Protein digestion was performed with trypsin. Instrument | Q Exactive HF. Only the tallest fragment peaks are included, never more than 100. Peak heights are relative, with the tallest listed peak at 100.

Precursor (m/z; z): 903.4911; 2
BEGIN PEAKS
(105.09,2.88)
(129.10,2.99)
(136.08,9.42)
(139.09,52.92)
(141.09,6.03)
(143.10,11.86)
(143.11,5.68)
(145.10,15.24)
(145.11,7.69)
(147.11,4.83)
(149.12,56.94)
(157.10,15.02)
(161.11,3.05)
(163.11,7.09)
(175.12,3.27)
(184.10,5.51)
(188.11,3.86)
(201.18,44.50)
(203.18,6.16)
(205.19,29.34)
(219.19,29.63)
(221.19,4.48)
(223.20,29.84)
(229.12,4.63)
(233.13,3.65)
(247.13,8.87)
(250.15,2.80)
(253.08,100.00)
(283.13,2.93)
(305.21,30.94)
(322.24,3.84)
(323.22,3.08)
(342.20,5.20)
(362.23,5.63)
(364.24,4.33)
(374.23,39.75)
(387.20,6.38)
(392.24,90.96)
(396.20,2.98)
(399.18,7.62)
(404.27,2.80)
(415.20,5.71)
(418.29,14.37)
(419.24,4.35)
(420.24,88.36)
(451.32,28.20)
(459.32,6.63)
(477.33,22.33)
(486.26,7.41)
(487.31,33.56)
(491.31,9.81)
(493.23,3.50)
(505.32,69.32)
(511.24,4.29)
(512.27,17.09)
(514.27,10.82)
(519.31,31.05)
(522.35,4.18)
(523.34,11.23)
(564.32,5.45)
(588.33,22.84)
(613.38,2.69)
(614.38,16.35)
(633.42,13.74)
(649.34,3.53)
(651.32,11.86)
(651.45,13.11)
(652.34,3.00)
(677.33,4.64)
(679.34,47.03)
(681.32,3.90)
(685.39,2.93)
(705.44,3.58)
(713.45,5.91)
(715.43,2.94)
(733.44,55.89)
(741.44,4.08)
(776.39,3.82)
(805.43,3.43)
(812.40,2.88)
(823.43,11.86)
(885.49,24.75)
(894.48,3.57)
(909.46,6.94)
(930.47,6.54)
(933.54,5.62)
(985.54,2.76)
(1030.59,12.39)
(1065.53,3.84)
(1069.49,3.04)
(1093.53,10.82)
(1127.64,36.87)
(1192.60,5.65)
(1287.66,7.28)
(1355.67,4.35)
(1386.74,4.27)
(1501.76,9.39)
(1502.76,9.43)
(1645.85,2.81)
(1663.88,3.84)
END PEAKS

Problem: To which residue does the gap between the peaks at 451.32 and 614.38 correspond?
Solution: Here the gap is 163.06, a match for tyrosine (Y) with its residue mass of 163.06.

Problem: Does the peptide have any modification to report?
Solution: Yes. Reportable: an iTRAQ 8-plex tag on the N-terminus, carbamidomethylation on C3 and an iTRAQ 8-plex tag on K10.

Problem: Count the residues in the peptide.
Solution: Residue count: 10.

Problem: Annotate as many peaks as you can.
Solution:
392.24 → a1+
420.24 → b1+
679.34 → b3+
1127.64 → y7+
519.31 → b2+
451.32 → y1+
614.38 → y2+
1030.59 → y6+
1093.53 → b7+
491.31 → a2+
136.08 → Imm-Y
1287.66 → y8+
930.47 → b6+
713.45 → y3+
415.20 → int PPGY
1192.60 → b8+
933.54 → y5+
564.32 → y7++
677.33 → int PPGYVY
1355.67 → b9+
1386.74 → y9+
1065.53 → a7+
776.39 → b4+
894.48 → prec-H2O++

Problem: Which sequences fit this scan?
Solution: (itraq8)-DVC(cam)PPGYVYK(itraq8), probability 0.99

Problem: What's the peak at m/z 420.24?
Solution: m/z 420.24 corresponds to b1+, i.e. the first residue (D), charge 1+.

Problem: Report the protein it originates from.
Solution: Putative hemocytin (C7M84_019118, A0A3R7P7D5), residues 45 to 54.